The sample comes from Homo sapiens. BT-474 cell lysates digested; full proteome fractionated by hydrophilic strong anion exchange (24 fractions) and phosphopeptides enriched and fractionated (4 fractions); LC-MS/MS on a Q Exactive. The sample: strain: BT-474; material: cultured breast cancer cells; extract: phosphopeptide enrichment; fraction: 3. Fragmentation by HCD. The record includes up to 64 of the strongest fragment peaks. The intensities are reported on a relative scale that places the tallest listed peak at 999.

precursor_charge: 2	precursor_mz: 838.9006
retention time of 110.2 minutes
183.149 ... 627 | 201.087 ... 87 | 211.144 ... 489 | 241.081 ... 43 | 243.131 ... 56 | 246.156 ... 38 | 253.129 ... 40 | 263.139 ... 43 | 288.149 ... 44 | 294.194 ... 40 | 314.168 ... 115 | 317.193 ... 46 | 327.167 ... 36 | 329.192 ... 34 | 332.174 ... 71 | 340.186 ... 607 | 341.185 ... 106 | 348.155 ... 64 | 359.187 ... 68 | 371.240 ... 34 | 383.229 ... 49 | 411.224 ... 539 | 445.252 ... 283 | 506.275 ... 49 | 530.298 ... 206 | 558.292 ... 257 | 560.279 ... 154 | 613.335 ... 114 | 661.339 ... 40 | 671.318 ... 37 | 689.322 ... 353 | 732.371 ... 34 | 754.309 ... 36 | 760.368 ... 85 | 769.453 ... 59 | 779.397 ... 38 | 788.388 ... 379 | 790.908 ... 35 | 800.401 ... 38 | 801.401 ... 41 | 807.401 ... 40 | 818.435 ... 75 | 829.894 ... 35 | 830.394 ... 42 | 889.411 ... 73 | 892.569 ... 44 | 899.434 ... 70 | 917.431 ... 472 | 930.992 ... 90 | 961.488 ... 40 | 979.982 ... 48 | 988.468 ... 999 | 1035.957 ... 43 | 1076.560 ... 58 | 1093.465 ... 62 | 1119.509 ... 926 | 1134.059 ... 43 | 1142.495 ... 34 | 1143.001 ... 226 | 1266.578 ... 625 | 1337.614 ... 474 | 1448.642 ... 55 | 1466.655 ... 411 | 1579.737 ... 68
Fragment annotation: 246.156 -> y2, 317.193 -> y3, 445.252 -> y4, 560.279 -> y5, 788.388 -> y7, 917.431 -> y8, 1119.509 -> y10, 1266.578 -> y11, 1337.614 -> y12, 1466.655 -> y13, 1579.737 -> y14, 211.144 -> b2, 340.186 -> b3, 411.224 -> b4, 558.292 -> b5, 760.368 -> b7, 889.411 -> b8, 1448.642 -> y13-H2O, 671.318 -> b6-H2O, 183.149 -> a2, 383.229 -> a4, 530.298 -> a5, 732.371 -> a7, 829.894 -> precursor-H2O^2, 830.394 -> precursor-NH3^2, 201.087 -> internal-EA, 314.168 -> internal-LEA, 348.155 -> internal-EAF
Leading candidate: PLEAFMAEVEDQAAR
Match probability: 0.99
Modifications: none
Precursor mass error: -0.6 ppm
Explained intensity: 69%
Cleavages seen: 11 of 14
From protein: ATP-dependent RNA helicase DDX42 (DDX42, Q86XP3)
Residues: 115-129
Protein's organism: Homo sapiens
Residues whose order the peaks leave open: M6-A7, V9-E10, A14-R15